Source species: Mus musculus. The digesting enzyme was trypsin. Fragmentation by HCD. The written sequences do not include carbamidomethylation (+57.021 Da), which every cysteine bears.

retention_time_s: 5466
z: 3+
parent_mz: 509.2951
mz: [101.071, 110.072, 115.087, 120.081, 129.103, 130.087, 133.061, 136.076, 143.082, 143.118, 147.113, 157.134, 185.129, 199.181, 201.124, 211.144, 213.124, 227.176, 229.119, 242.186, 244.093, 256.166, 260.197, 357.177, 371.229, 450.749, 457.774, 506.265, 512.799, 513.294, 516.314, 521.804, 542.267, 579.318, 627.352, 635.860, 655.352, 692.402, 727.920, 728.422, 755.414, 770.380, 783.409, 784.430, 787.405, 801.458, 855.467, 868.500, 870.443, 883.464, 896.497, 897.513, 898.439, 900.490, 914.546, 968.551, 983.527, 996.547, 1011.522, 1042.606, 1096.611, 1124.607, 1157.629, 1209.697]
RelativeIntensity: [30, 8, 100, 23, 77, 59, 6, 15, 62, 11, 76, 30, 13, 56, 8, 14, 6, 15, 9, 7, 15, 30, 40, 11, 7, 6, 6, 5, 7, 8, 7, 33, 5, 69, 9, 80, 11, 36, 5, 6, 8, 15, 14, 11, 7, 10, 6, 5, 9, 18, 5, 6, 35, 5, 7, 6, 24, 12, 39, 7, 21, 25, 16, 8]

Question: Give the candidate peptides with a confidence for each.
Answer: AALLDQIREGAQLK (almost certain)

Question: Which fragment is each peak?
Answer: 101.07 (imm. Q) | 115.09 (a2) | 129.10 (y1-H2O) | 130.09 (y1-NH3) | 143.08 (b2) | 147.11 (y1) | 157.13 (internal AL-CO) | 185.13 (internal AL) | 199.18 (internal LL-CO) | 201.12 (internal LD-CO) | 227.18 (internal LL) | 229.12 (internal LD) | 242.19 (y2-H2O) | 244.09 (internal DQ) | 256.17 (b3) | 260.20 (y2) | 357.18 (internal LDQ) | 371.23 (y3-NH3) | 457.77 (y8++) | 512.80 (y9-H2O++) | 513.29 (y9-NH3++) | 516.31 (y5) | 521.80 (y9++) | 579.32 (y10++) | 627.35 (y6-H2O) | 635.86 (y11++) | 692.40 (y12++) | 727.92 (y13++) | 728.42 (y13++ M+1) | 784.43 (y7-NH3) | 801.46 (y7) | 897.51 (y8-NH3) | 914.55 (y8) | 1042.61 (y9) | 1157.63 (y10)

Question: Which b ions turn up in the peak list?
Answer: b2 and b3.

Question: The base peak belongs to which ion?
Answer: The peak at m/z 115.087 is the ion a2, which here means the first 2 residues (AA), charge 1+, minus CO.

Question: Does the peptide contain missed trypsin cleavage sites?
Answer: The chain stayed uncut after R8, which makes 1.